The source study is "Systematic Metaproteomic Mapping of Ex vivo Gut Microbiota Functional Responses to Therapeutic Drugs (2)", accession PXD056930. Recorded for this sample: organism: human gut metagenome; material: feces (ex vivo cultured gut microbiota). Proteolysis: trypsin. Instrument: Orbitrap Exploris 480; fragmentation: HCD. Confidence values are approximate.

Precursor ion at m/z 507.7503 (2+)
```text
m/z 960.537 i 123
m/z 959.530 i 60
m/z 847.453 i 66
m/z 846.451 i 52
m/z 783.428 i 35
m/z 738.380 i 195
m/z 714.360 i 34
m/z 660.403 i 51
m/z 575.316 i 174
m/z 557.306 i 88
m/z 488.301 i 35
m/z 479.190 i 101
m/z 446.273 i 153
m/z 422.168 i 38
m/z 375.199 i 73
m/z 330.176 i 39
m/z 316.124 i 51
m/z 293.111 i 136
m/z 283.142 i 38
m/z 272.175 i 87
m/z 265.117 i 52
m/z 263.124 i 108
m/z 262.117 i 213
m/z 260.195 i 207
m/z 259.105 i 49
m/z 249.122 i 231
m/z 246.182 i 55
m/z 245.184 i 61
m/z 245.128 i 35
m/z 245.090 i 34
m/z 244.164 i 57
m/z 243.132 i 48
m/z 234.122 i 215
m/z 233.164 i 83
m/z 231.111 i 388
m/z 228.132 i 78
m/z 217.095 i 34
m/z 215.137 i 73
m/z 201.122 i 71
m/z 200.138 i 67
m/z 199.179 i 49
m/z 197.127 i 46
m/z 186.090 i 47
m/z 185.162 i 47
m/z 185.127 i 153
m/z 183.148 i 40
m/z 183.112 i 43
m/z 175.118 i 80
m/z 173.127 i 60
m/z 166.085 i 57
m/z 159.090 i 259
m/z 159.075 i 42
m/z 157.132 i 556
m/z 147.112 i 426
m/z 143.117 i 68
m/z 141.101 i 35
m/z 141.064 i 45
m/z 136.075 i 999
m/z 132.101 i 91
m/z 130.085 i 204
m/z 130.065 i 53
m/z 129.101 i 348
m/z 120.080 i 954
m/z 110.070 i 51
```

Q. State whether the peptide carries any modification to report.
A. No, nothing to report.

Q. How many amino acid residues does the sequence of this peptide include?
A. Residue count: 7.

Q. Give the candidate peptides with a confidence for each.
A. EFYEWLK
Reliability: very high

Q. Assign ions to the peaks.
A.
136.075  immonium Y
120.080  immonium F
147.112  y_1+
129.101  y_1-H2O+
159.090  immonium W
249.122  a_2+
260.195  y_2+
130.085  y_1-NH3+
738.380  y_5+
575.316  y_4+
446.273  y_3+
293.111  internal YE
479.190  internal YEW
557.306  y_4-H2O+
265.117  internal YE-CO
259.105  b_2-H2O+
422.168  b_3-H2O+